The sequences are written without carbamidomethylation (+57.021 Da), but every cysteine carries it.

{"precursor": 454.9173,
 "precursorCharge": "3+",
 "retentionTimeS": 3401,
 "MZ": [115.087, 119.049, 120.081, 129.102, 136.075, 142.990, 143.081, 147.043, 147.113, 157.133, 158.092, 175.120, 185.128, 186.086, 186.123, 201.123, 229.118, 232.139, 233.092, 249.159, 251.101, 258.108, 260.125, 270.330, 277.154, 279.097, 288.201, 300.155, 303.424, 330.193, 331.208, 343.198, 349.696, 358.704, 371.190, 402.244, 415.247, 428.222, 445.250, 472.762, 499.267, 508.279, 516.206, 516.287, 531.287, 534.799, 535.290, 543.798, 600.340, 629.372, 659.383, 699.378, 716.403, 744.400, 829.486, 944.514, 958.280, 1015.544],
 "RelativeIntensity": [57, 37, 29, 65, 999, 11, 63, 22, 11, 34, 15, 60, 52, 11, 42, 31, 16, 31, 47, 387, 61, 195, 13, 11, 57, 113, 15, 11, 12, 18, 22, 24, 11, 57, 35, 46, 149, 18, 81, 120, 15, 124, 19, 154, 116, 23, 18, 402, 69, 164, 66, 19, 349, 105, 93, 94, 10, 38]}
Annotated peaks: 175.120 (y1 +R) | 288.201 (y2 +I) | 402.244 (y3 +N) | 531.287 (y4 +E) | 659.383 (y5 +K) | 330.193 (y5++) | 716.403 (y6 +G) | 358.704 (y6++) | 829.486 (y7 +L) | 415.247 (y7++) | 944.514 (y8 +D) | 472.762 (y8++) | 1015.544 (y9 +A) | 508.279 (y9++) | 543.798 (y10++ +A) | 600.340 (y11++ +L) | 277.154 (b2 +YL) | 158.092 (y1-NH3) | 699.378 (y6-NH3) | 349.696 (y6-H2O++) | 535.290 (y10-NH3++) | 249.159 (a2) | 115.087 (internal-AA-CO) | 143.081 (internal-AA) | 157.133 (internal-LA-CO) | 185.128 (internal-LA) | 186.123 (internal-GK) | 201.123 (internal-DL-CO) | 229.118 (internal-DL) | 258.108 (internal-AAD) | 300.155 (internal-ADL) | 371.190 (internal-LAAD) | 136.075 (imm. Y)
Proposed peptides:
* YLAADLGKENIR (prob. 99%)
Formula: C60H99N17O19
Mass error: -0.2 ppm
From protein: Enoyl-[acyl-carrier-protein] reductase [NADH] (BATR1942_03505, A0ABN3Z797)
Protein positions: 174-185
Species: Bacillus atrophaeus

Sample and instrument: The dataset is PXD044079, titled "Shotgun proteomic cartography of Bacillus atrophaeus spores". Sample: Bacillus atrophaeus ATCC 9372. The protein sample was treated with trypsin for digestion. Instrument of acquisition: Q Exactive HF.